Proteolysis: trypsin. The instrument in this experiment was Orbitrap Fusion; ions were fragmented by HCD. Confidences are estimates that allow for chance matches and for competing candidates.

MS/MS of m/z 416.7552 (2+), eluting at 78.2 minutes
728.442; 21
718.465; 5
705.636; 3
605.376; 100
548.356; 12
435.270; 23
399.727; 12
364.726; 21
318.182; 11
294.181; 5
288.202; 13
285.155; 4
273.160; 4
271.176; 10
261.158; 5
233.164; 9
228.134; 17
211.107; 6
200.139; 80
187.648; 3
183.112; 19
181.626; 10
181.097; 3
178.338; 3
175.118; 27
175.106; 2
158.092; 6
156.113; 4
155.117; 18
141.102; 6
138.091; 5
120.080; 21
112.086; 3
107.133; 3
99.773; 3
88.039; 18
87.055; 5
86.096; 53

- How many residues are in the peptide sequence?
  Residue count: 7.

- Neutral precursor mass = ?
  In daltons, 831.496, from (m/z − 1.00728) × 2.

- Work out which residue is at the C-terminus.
  The residue is arginine (R).

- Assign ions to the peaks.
  175.12: y1; 288.20: y2; 435.27: y3; 548.36: y4; 605.38: y5; 718.47: y6; 228.13: b2; 285.16: b3; 158.09: y1-NH3; 271.18: y2-NH3; 211.11: b2-NH3; 87.06: a1; 200.14: a2; 233.16: internal LF-CO; 261.16: internal LF; 318.18: internal GLF; 86.10: imm(L/I); 112.09: imm(R-NH3); 120.08: imm(F)

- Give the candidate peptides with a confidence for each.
  1) NLGLFLR	99%